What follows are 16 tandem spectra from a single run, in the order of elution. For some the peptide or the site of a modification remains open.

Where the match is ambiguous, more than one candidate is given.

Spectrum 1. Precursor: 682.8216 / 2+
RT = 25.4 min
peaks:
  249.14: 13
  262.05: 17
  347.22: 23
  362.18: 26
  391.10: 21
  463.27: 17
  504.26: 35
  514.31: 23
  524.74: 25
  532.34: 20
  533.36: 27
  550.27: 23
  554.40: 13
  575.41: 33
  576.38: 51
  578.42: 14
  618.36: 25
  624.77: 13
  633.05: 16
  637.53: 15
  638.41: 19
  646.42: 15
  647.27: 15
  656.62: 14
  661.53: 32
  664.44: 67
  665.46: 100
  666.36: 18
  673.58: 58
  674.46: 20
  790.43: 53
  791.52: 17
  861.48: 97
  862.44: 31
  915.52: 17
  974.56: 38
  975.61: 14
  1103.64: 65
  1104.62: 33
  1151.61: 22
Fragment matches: 347.22 [y3] | 533.36 [y5] | 661.53 [y6] | 790.43 [y7] | 861.48 [y8] | 974.56 [y9] | 1103.64 [y10] | 262.05 [b2] | 391.10 [b3] | 504.26 [b4] | 575.41 [b5] | 673.58 [p-H2O 2+] | 791.52 [y7 13C] | 862.44 [y8 13C] | 975.61 [y9 13C] | 1104.62 [y10 13C]
Assignment: NM(ox)ELAEQSVAEK [confident]
Error: -0.2 ppm | Stretches of unproven order: N1-M2, S8-V9, A10-K12

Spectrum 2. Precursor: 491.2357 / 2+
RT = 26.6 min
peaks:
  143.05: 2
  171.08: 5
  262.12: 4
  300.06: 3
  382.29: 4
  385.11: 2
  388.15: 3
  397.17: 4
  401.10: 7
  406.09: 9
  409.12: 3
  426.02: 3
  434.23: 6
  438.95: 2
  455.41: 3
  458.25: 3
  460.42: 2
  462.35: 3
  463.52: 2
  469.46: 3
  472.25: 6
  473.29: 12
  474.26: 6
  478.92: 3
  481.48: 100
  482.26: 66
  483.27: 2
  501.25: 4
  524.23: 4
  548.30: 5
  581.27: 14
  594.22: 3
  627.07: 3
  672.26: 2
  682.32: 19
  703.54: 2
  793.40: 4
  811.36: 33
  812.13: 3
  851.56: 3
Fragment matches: 262.12 [y2] | 409.12 [y3] | 524.23 [y4] | 581.27 [y5] | 682.32 [y6] | 811.36 [y7] | 406.09 [y7 2+] | 171.08 [b2] | 300.06 [b3] | 401.10 [b4] | 458.25 [b5] | 793.40 [y7-H2O] | 143.05 [a2]
Assignment: AVETGDFSR [confident]
Error: +0.5 ppm | Stretches of unproven order: A1-V2, S8-R9

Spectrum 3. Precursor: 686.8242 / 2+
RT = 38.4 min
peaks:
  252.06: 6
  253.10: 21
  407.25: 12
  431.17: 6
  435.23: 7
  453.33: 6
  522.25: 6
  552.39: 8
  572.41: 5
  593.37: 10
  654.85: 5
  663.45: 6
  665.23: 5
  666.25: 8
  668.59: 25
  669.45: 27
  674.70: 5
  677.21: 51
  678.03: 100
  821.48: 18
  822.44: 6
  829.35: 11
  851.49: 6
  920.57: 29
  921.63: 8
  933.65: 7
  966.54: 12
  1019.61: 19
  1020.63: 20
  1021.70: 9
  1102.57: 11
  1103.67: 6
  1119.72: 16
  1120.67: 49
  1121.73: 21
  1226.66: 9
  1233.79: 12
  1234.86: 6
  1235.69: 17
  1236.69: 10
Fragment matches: 407.25 [y3] | 522.25 [y4] | 593.37 [y5] | 821.48 [y7] | 920.57 [y8] | 1019.61 [y9] | 1120.67 [y10] | 1235.69 [y11] | 253.10 [b2] | 453.33 [b4] | 552.39 [b5] | 851.49 [b8] | 966.54 [b9] | 1226.66 [b11] | 1102.57 [y10-H2O] | 435.23 [b4-H2O] | 663.45 [b6-H2O] | 678.03 [p-H2O 2+] | 822.44 [y7 13C] | 921.63 [y8 13C] | 1121.73 [y10 13C] | 1236.69 [y11 13C]
Assignment: HDTVVEVADMEK [confident]
Error: -0.1 ppm | Stretches of unproven order: E6-V7, M10-E11

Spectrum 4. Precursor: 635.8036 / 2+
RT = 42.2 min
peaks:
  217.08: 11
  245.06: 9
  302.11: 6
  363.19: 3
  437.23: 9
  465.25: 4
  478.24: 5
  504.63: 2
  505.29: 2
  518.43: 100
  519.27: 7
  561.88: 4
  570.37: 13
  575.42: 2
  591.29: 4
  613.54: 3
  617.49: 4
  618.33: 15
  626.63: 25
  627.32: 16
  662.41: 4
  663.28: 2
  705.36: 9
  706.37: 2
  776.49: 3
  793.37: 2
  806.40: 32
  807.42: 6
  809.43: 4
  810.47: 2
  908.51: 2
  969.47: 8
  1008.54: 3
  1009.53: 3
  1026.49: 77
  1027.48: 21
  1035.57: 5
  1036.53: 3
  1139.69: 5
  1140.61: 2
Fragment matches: 363.19 [y3] | 478.24 [y4] | 591.29 [y5] | 705.36 [y6] | 806.40 [y7] | 969.47 [y8] | 1026.49 [y9] | 1139.69 [y10] | 570.37 [y10 2+] | 245.06 [b2] | 302.11 [b3] | 465.25 [b4] | 793.37 [b7] | 908.51 [b8] | 1008.54 [y9-H2O] | 662.41 [b6-H2O] | 776.49 [b7-NH3] | 217.08 [a2] | 437.23 [a4] | 626.63 [p-H2O 2+] | 706.37 [y6 13C] | 807.42 [y7 13C] | 1027.48 [y9 13C] | 1140.61 [y10 13C]
Assignment: MLGYTNLDSEK [confident]
Error: +1.2 ppm | Stretches of unproven order: S9-K11

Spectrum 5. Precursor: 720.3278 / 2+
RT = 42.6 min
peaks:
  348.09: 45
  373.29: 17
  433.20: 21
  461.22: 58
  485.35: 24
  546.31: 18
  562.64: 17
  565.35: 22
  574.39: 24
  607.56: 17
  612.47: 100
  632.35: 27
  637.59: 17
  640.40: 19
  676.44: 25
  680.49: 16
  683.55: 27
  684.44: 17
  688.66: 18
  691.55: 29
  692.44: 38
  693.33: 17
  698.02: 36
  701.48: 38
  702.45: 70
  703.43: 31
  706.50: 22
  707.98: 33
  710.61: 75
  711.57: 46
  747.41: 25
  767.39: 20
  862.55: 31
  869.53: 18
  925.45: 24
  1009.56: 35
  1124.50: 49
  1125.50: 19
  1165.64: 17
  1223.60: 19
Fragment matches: 632.35 [y5] | 747.41 [y6] | 862.55 [y7] | 1009.56 [y8] | 1124.50 [y9] | 1223.60 [y10] | 612.47 [y10 2+] | 693.33 [b6] | 373.29 [y3-NH3] | 485.35 [y4-H2O] | 1125.50 [y9 13C]
Assignment: SEVDFDDELKDK [confident]
Error: -3.7 ppm | Stretches of unproven order: S1-E2, E8-K12

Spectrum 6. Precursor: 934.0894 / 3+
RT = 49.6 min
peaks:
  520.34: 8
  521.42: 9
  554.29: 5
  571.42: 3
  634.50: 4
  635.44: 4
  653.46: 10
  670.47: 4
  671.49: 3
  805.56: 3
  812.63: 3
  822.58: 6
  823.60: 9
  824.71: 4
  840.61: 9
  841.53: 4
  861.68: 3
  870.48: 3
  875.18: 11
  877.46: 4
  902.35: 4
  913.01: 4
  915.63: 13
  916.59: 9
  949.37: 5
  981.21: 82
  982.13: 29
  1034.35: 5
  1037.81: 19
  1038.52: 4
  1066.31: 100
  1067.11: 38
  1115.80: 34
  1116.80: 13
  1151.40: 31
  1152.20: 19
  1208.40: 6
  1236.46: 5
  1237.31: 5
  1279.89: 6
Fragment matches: 875.18 [y17 2+] | 981.21 [y19 2+] | 1037.81 [y20 2+] | 1066.31 [y21 2+] | 1115.80 [y22 2+] | 1151.40 [y23 2+] | 1279.89 [y26 2+] | 571.42 [b7] | 670.47 [b8] | 840.61 [b10] | 554.29 [b7-NH3] | 653.46 [b8-NH3] | 822.58 [b10-H2O] | 841.53 [b10 13C]
Assignment: GNASGLAVGLPDGQMGNSEVGHM(ox)NMGAGR [unlikely]; or GNASGLAVGLPDGQM(ox)GNSEVGHMNMGAGR [unlikely]; or GNASGLAVGLPDGQMGNSEVGHMNM(ox)GAGR [unlikely]
The doubt is over which residue is modified.

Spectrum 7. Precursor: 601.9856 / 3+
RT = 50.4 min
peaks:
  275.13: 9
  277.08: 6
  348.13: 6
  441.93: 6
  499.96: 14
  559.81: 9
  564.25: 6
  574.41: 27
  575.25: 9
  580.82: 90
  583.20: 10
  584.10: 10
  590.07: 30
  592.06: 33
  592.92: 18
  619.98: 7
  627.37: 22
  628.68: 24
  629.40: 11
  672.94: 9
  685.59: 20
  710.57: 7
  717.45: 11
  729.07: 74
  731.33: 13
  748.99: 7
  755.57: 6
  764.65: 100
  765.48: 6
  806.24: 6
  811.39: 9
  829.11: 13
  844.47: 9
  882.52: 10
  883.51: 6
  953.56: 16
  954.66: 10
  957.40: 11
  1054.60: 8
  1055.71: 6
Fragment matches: 275.13 [y2] | 717.45 [y6] | 499.96 [y9 2+] | 564.25 [y10 2+] | 628.68 [y11 2+] | 685.59 [y12 2+] | 729.07 [y13 2+] | 764.65 [y14 2+] | 829.11 [y15 2+] | 277.08 [b2] | 348.13 [b3] | 806.24 [b7] | 619.98 [y11-H2O 2+] | 755.57 [y14-H2O 2+] | 592.06 [b11-H2O 2+]
Assignment: M(ox)EASLEEPAILITDKK [confident]
Error: +0.8 ppm | Stretches of unproven order: P8-I10, L11-D14

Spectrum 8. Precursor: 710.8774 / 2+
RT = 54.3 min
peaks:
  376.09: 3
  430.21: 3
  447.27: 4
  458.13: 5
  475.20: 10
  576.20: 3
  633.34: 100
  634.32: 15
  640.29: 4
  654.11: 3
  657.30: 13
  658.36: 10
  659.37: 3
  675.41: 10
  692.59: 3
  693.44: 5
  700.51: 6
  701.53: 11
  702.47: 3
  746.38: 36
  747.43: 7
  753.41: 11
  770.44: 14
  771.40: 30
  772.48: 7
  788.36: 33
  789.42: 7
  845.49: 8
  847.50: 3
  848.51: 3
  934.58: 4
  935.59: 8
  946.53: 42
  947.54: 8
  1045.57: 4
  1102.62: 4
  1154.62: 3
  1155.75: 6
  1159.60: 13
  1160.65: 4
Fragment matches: 633.34 [y5] | 746.38 [y6] | 845.49 [y7] | 946.53 [y8] | 1045.57 [y9] | 1102.62 [y10] | 1159.60 [y11] | 376.09 [b4] | 475.20 [b5] | 576.20 [b6] | 675.41 [b7] | 788.36 [b8] | 458.13 [b5-NH3] | 657.30 [b7-H2O] | 770.44 [b8-H2O] | 771.40 [b8-NH3] | 447.27 [a5] | 634.32 [y5 13C] | 747.43 [y6 13C] | 772.48 [b8-NH3 13C] | 789.42 [b8 13C] | 947.54 [y8 13C] | 1160.65 [y11 13C]
Assignment: NFGGVTVLPPYEK [confident]
Error: +0.3 ppm | Stretches of unproven order: N1-F2, P9-K13

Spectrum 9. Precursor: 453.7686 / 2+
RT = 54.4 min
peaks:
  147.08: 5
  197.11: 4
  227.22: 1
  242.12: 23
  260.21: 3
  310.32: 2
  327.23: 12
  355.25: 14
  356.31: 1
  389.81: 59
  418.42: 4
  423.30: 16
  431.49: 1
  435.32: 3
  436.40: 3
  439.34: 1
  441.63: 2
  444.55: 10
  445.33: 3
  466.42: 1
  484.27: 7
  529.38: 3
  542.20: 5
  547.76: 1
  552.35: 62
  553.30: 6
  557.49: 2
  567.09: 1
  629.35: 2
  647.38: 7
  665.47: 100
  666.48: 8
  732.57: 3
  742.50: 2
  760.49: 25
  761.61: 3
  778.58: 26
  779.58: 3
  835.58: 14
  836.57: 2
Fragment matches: 147.08 [y1] | 260.21 [y2] | 423.30 [y3] | 552.35 [y4] | 665.47 [y5] | 778.58 [y6] | 389.81 [y6 2+] | 835.58 [y7] | 418.42 [y7 2+] | 242.12 [b3] | 355.25 [b4] | 484.27 [b5] | 760.49 [b7] | 629.35 [b6-H2O] | 742.50 [b7-H2O] | 327.23 [a4] | 444.55 [p-H2O 2+] | 356.31 [b4 13C] | 553.30 [y4 13C] | 666.48 [y5 13C] | 761.61 [b7 13C] | 779.58 [y6 13C] | 836.57 [y7 13C]
Assignment: AGLLEYIK [confident]
Error: +0.5 ppm | Stretches of unproven order: none

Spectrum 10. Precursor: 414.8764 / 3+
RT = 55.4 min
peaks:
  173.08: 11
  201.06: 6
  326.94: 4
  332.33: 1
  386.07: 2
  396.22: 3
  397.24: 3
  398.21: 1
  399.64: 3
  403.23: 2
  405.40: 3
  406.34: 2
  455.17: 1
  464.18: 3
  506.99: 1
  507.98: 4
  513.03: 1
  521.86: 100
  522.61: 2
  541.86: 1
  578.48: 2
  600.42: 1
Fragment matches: 399.64 [y6 2+] | 464.18 [y7 2+] | 521.86 [y8 2+] | 578.48 [y9 2+] | 386.07 [y9 3+] | 201.06 [b2] | 173.08 [a2]
Assignment: SLDEMEHLIR [probable]
Error: -0.0 ppm | Stretches of unproven order: M5-R10

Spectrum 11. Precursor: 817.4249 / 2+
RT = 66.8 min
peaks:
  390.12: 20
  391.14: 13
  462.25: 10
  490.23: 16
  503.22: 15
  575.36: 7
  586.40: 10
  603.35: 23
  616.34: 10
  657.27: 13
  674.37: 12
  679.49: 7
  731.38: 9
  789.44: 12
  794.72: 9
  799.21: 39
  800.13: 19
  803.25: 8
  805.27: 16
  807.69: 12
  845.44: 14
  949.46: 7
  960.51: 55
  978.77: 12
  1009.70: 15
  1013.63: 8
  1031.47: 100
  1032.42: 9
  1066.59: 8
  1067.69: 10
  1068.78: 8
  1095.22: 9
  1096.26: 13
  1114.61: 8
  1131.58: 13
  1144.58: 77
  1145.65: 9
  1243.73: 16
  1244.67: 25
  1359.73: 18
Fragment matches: 390.12 [y3] | 503.22 [y4] | 616.34 [y5] | 731.38 [y6] | 845.44 [y7] | 960.51 [y8] | 1031.47 [y9] | 1144.58 [y10] | 1243.73 [y11] | 679.49 [y12 2+] | 490.23 [b4] | 603.35 [b5] | 674.37 [b6] | 789.44 [b7] | 1131.58 [b10] | 1244.67 [b11] | 1359.73 [b12] | 586.40 [b5-NH3] | 657.27 [b6-NH3] | 1114.61 [b10-NH3] | 462.25 [a4] | 575.36 [a5] | 1032.42 [y9 13C] | 1145.65 [y10 13C]
Assignment: LYNVLADNDLLDQK [confident]
Error: -0.4 ppm | Stretches of unproven order: L1-Y2, Q13-K14

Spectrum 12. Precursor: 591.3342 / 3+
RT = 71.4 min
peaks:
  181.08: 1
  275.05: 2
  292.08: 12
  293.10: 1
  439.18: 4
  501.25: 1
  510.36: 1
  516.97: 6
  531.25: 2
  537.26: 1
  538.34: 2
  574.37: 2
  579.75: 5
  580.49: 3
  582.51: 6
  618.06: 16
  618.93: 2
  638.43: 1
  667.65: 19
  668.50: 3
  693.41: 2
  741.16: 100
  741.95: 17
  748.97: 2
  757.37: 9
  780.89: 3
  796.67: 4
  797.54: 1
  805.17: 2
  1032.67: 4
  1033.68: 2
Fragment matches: 638.43 [y6] | 1032.67 [y10] | 516.97 [y10 2+] | 582.51 [y11 2+] | 618.06 [y12 2+] | 667.65 [y13 2+] | 741.16 [y14 2+] | 292.08 [b2] | 439.18 [b3] | 538.34 [b4] | 1033.68 [y10 13C]
Assignment: YQFVAMPLALHGVVVK [confident]
Error: -2.7 ppm | Stretches of unproven order: Y1-Q2, P7-L10, H11-K16

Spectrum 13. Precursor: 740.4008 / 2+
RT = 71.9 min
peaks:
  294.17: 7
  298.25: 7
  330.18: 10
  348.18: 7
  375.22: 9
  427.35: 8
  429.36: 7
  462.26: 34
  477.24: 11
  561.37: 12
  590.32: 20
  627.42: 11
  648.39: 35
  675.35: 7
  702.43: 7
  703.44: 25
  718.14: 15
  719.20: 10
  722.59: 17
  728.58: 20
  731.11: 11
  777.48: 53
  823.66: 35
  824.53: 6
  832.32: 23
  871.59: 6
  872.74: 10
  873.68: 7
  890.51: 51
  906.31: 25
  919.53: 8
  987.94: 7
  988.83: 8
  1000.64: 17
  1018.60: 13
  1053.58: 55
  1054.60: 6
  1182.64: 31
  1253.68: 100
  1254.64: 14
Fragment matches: 375.22 [y3] | 462.26 [y4] | 561.37 [y5] | 648.39 [y6] | 777.48 [y7] | 890.51 [y8] | 1053.58 [y9] | 1182.64 [y10] | 1253.68 [y11] | 627.42 [y11 2+] | 298.25 [b3] | 427.35 [b4] | 590.32 [b5] | 703.44 [b6] | 919.53 [b8] | 1018.60 [b9] | 1000.64 [b9-H2O] | 1054.60 [y9 13C] | 1254.64 [y11 13C]
Assignment: LIAEYLESVSLDK [confident]
Error: +0.1 ppm | Stretches of unproven order: L11-K13

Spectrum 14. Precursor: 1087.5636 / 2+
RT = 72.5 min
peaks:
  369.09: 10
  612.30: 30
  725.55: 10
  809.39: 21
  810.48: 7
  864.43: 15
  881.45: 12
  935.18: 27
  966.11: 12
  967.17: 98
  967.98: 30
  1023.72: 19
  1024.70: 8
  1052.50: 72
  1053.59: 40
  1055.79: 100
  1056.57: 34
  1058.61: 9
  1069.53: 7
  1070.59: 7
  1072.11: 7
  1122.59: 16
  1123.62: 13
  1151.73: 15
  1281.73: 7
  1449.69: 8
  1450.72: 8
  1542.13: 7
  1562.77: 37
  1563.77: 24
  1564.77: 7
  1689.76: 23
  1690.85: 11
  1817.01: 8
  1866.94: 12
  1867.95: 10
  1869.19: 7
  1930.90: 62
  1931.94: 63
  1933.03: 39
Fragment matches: 612.30 [y6] | 725.55 [y7] | 1052.50 [y10] | 1151.73 [y11] | 967.17 [y17 2+] | 1122.59 [b9] | 1449.69 [b12] | 1562.77 [b13] | 1930.90 [b17] | 966.11 [b17 2+] | 1023.72 [y18 2+ or b8] | 1053.59 [y10 13C] | 1123.62 [b9 13C] | 1450.72 [b12 13C] | 1563.77 [b13 13C] | 1931.94 [b17 13C]
Assignment: KIPM(ox)FNFEVPTELPGVDPK [probable]
Error: -0.1 ppm | Stretches of unproven order: K1-I2, P3-E8, P10-E12, P14-D17, P18-K19

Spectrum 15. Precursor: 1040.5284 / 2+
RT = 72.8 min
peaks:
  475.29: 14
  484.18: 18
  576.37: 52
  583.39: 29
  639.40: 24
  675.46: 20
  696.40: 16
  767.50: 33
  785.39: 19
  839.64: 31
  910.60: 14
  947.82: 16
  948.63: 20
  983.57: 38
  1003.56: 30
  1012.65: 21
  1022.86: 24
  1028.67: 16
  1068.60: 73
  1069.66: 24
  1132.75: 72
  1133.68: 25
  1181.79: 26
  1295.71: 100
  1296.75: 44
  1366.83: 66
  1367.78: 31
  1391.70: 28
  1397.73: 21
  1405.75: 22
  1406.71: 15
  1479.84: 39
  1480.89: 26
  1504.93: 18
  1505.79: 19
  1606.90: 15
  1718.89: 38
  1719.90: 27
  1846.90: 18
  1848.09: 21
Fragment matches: 475.29 [y4] | 576.37 [y5] | 675.46 [y6] | 1003.56 [y9] | 1132.75 [y10] | 1295.71 [y11] | 1366.83 [y12] | 1479.84 [y13] | 947.82 [y17 2+] | 785.39 [b8] | 948.63 [b9] | 1405.75 [b13] | 1718.89 [b16] | 1846.90 [b17] | 639.40 [y11-H2O 2+] | 484.18 [b5-H2O] | 583.39 [b6-H2O] | 696.40 [b7-H2O] | 767.50 [b8-H2O] | 1133.68 [y10 13C] | 1296.75 [y11 13C] | 1367.78 [y12 13C] | 1406.71 [b13 13C] | 1480.89 [y13 13C] | 1719.90 [b16 13C] | 1848.09 [b17 13C]
Assignment: SVDEAVLAYENDVVTLQSK [confident]
Error: +2.4 ppm | Stretches of unproven order: S1-V2, D3-V6, N11-V13, S18-K19

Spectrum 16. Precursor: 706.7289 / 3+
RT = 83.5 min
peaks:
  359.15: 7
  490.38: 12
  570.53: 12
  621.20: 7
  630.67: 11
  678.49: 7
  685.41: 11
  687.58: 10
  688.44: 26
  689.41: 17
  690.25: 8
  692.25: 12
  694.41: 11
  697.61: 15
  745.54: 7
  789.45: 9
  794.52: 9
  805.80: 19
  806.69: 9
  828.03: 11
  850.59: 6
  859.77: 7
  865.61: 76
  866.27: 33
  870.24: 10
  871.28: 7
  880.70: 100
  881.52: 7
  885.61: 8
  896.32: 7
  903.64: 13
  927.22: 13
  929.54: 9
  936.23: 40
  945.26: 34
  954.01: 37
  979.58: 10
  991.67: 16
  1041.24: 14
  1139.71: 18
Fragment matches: 745.54 [y7] | 929.54 [y9] | 1139.71 [y11] | 570.53 [y11 2+] | 880.70 [y17 2+] | 945.26 [y18 2+] | 359.15 [b3] | 850.59 [b8] | 979.58 [b9] | 490.38 [b9 2+] | 687.58 [b13 2+] | 936.23 [y18-H2O 2+] | 678.49 [b13-H2O 2+] | 685.41 [a7] | 794.52 [b15 2+ or y15-H2O 2+]
Assignment: TKEPGSLHEPLALDVIASLK [probable]
Error: -3.9 ppm | Stretches of unproven order: T1-K2, P4-H8, P10-L11, A12-L13, D14-K20

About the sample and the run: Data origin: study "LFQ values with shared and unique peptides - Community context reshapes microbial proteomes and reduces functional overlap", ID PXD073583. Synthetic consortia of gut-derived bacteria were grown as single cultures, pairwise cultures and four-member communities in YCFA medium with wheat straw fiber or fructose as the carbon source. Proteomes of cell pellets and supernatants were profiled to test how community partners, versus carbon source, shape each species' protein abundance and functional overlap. Sample conditions: medium: YCFA medium. Proteins were subjected to digestion with trypsin. Method used for fragmentation: CID. MS2 resolution: low (0.5 m/z tolerance).